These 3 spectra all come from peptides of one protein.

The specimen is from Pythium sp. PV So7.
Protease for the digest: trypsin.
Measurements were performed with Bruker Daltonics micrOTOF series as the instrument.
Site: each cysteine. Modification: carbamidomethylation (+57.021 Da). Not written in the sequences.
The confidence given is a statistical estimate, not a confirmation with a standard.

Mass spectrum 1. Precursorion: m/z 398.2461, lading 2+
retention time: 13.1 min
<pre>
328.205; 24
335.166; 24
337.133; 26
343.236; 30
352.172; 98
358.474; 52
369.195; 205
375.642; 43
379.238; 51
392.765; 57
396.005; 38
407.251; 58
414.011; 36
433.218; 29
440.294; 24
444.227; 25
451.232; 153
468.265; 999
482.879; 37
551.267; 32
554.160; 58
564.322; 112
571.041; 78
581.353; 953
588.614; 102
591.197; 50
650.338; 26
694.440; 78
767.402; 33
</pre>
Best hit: TLIVGHR (prob. 0.99)
Ion assignments:
<pre>
328.205; 24 [unassigned]
335.166; 24 [unassigned]
337.133; 26 [unassigned]
343.236; 30 [unassigned]
352.172; 98 [y3-NH3]
358.474; 52 [unassigned]
369.195; 205 [y3]
375.642; 43 [unassigned]
379.238; 51 [unassigned]
392.765; 57 [unassigned]
396.005; 38 [unassigned]
407.251; 58 [unassigned]
414.011; 36 [unassigned]
433.218; 29 [unassigned]
440.294; 24 [unassigned]
444.227; 25 [unassigned]
451.232; 153 [y4-NH3]
468.265; 999 [y4]
482.879; 37 [unassigned]
551.267; 32 [unassigned]
554.160; 58 [unassigned]
564.322; 112 [y5-NH3]
571.041; 78 [unassigned]
581.353; 953 [y5]
588.614; 102 [unassigned]
591.197; 50 [unassigned]
650.338; 26 [unassigned]
694.440; 78 [y6]
767.402; 33 [unassigned]
</pre>

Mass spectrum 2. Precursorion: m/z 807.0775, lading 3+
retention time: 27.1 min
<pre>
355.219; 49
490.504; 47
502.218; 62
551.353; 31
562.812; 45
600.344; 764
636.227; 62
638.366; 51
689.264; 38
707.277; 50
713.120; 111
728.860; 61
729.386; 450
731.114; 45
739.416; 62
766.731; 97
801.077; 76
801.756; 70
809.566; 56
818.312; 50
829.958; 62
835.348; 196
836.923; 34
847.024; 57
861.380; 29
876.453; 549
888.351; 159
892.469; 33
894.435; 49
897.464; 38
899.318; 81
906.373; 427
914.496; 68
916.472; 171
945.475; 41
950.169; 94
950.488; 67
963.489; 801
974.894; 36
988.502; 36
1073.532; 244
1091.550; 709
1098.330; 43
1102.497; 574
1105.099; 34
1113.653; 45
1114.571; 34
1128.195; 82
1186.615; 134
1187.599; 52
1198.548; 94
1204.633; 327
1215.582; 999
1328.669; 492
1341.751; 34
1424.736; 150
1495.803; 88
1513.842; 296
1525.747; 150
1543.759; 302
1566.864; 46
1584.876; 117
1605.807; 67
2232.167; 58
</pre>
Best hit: YGWNDAQAPVIIQSFEPTNLR (prob. 0.99)
Ion assignments:
<pre>
355.219; 49 [unassigned]
490.504; 47 [unassigned]
502.218; 62 [unassigned]
551.353; 31 [int. PVIIQ]
562.812; 45 [unassigned]
600.344; 764 [y5]
636.227; 62 [unassigned]
638.366; 51 [unassigned]
689.264; 38 [b6-H2O]
707.277; 50 [b6]
713.120; 111 [unassigned]
728.860; 61 [unassigned]
729.386; 450 [y6]
731.114; 45 [unassigned]
739.416; 62 [unassigned]
766.731; 97 [unassigned]
801.077; 76 [p-H2O^3]
801.756; 70 [unassigned]
809.566; 56 [unassigned]
818.312; 50 [b7-NH3]
829.958; 62 [unassigned]
835.348; 196 [b7]
836.923; 34 [unassigned]
847.024; 57 [unassigned]
861.380; 29 [unassigned]
876.453; 549 [y7]
888.351; 159 [unassigned]
892.469; 33 [unassigned]
894.435; 49 [unassigned]
897.464; 38 [unassigned]
899.318; 81 [unassigned]
906.373; 427 [b8]
914.496; 68 [unassigned]
916.472; 171 [unassigned]
945.475; 41 [y8-H2O]
950.169; 94 [unassigned]
950.488; 67 [unassigned]
963.489; 801 [y8]
974.894; 36 [unassigned]
988.502; 36 [unassigned]
1073.532; 244 [y9-H2O]
1091.550; 709 [y9]
1098.330; 43 [unassigned]
1102.497; 574 [b10]
1105.099; 34 [unassigned]
1113.653; 45 [unassigned]
1114.571; 34 [unassigned]
1128.195; 82 [unassigned]
1186.615; 134 [y10-H2O]
1187.599; 52 [y10-NH3]
1198.548; 94 [b11-NH3]
1204.633; 327 [y10]
1215.582; 999 [b11]
1328.669; 492 [b12]
1341.751; 34 [unassigned]
1424.736; 150 [unassigned]
1495.803; 88 [unassigned]
1513.842; 296 [y13]
1525.747; 150 [b14-H2O]
1543.759; 302 [b14]
1566.864; 46 [y14-H2O]
1584.876; 117 [y14]
1605.807; 67 [unassigned]
2232.167; 58 [unassigned]
</pre>

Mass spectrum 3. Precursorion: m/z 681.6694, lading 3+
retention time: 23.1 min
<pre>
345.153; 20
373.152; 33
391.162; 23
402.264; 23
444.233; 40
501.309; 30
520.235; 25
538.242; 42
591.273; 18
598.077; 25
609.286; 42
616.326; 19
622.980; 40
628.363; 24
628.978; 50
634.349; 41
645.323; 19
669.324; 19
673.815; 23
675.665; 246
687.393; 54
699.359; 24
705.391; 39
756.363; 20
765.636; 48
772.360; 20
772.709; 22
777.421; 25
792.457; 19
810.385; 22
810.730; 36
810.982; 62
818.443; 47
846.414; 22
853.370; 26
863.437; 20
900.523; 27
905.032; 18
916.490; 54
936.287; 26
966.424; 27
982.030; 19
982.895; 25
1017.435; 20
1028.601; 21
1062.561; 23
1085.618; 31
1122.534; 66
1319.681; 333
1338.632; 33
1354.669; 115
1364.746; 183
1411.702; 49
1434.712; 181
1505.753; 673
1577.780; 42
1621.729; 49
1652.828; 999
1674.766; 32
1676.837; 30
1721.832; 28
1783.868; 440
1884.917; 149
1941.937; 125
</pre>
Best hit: TGTMFADTRPYDWVVAGR (prob. 0.98)
Ion assignments:
<pre>
345.153; 20 [unassigned]
373.152; 33 [b4-H2O]
391.162; 23 [b4]
402.264; 23 [unassigned]
444.233; 40 [unassigned]
501.309; 30 [y5]
520.235; 25 [unassigned]
538.242; 42 [b5]
591.273; 18 [unassigned]
598.077; 25 [unassigned]
609.286; 42 [unassigned]
616.326; 19 [unassigned]
622.980; 40 [unassigned]
628.363; 24 [unassigned]
628.978; 50 [y16^3]
634.349; 41 [unassigned]
645.323; 19 [unassigned]
669.324; 19 [unassigned]
673.815; 23 [unassigned]
675.665; 246 [p-H2O^3]
687.393; 54 [y6]
699.359; 24 [unassigned]
705.391; 39 [unassigned]
756.363; 20 [unassigned]
765.636; 48 [unassigned]
772.360; 20 [unassigned]
772.709; 22 [unassigned]
777.421; 25 [unassigned]
792.457; 19 [unassigned]
810.385; 22 [unassigned]
810.730; 36 [unassigned]
810.982; 62 [unassigned]
818.443; 47 [unassigned]
846.414; 22 [unassigned]
853.370; 26 [unassigned]
863.437; 20 [unassigned]
900.523; 27 [unassigned]
905.032; 18 [unassigned]
916.490; 54 [unassigned]
936.287; 26 [unassigned]
966.424; 27 [unassigned]
982.030; 19 [unassigned]
982.895; 25 [unassigned]
1017.435; 20 [unassigned]
1028.601; 21 [unassigned]
1062.561; 23 [unassigned]
1085.618; 31 [unassigned]
1122.534; 66 [unassigned]
1319.681; 333 [y11]
1338.632; 33 [unassigned]
1354.669; 115 [unassigned]
1364.746; 183 [unassigned]
1411.702; 49 [unassigned]
1434.712; 181 [y12]
1505.753; 673 [y13]
1577.780; 42 [unassigned]
1621.729; 49 [unassigned]
1652.828; 999 [y14]
1674.766; 32 [unassigned]
1676.837; 30 [unassigned]
1721.832; 28 [unassigned]
1783.868; 440 [y15]
1884.917; 149 [y16]
1941.937; 125 [y17]
</pre>

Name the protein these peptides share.
glycerophosphodiester phosphodiesterase (P43SY_005194, A0AAD5LMX6, Pythium insidiosum).

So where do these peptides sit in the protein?
TLIVGHR (62-68), YGWNDAQAPVIIQSFEPTNLR (225-245), TGTMFADTRPYDWVVAGR (268-285).

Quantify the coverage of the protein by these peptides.
They cover 11% of the protein, 46 of its 417 residues.